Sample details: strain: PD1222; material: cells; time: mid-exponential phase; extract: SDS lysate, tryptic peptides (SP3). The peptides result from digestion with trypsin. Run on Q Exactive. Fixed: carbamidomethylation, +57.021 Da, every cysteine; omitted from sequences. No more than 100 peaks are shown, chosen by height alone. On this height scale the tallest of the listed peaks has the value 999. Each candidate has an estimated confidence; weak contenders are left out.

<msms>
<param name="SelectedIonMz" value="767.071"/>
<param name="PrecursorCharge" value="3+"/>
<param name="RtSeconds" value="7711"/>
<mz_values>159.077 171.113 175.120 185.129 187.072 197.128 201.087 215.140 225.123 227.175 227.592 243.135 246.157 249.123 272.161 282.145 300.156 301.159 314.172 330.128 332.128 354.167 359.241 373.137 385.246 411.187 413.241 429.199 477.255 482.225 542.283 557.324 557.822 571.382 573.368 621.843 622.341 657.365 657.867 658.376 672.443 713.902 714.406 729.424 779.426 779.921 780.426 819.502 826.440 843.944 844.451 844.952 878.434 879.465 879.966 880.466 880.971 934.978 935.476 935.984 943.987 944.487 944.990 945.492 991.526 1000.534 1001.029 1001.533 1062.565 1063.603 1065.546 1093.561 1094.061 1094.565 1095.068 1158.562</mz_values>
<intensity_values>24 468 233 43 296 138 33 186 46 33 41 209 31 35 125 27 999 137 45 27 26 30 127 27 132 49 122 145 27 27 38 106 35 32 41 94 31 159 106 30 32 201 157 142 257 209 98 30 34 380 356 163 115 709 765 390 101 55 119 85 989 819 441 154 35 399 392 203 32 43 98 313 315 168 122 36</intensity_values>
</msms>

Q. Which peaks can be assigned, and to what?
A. y1 +R 175.120 | y2 +A 246.157 | y3 +I 359.241 | y6 +QLE 729.424 | y9^2 +IRD 557.324 | y10^2 +E 621.843 | y11^2 +A 657.365 | y12^2 +L 713.902 | y13^2 +M 779.426 | y14^2 +E 843.944 | y15^2 +A 879.465 | y16^2 +E 943.987 | y17^2 +I 1000.534 | y19^2 +GE 1093.561 | b2 +LG 171.113 | b3 +E 300.156 | b4 +I 413.241 | b5 +E 542.283 | y7-H2O 826.440 | y16-H2O^2 934.978 | y16-NH3^2 935.476 | y17-H2O^2 991.526 | b3-H2O 282.145 | a3 272.161 | a4 385.246 | internal-GE-CO 159.077 | internal-LA 185.129 | internal-GE 187.072 | internal-EA 201.087 | internal-EI-CO 215.140 | internal-EI-H2O 225.123 | internal-EI 243.135 | internal-IEA 314.172 | internal-EAE 330.128 | internal-AEM 332.128 | internal-GEIE 429.199 | b3 isotope 301.159 | y9^2 isotope 557.822 | y10^2 isotope 622.341 | y11^2 isotope 657.867 | y12^2 isotope 714.406 | y13^2 isotope 779.921 | y13^2 2nd isotope 780.426 | y14^2 isotope 844.451 | y14^2 2nd isotope 844.952 | y15^2 isotope 879.966 | y15^2 2nd isotope 880.466 | y15^2 3rd isotope 880.971 | y16-NH3^2 isotope 935.984 | y16^2 isotope 944.487 | y16^2 2nd isotope 944.990 | y16^2 3rd isotope 945.492 | y17^2 isotope 1001.029 | y17^2 2nd isotope 1001.533 | y19^2 isotope 1094.061 | y19^2 2nd isotope 1094.565 | y19^2 3rd isotope 1095.068

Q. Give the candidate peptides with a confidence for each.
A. LGEIEAEMLAEIRDQLEIAR (prob. 99%)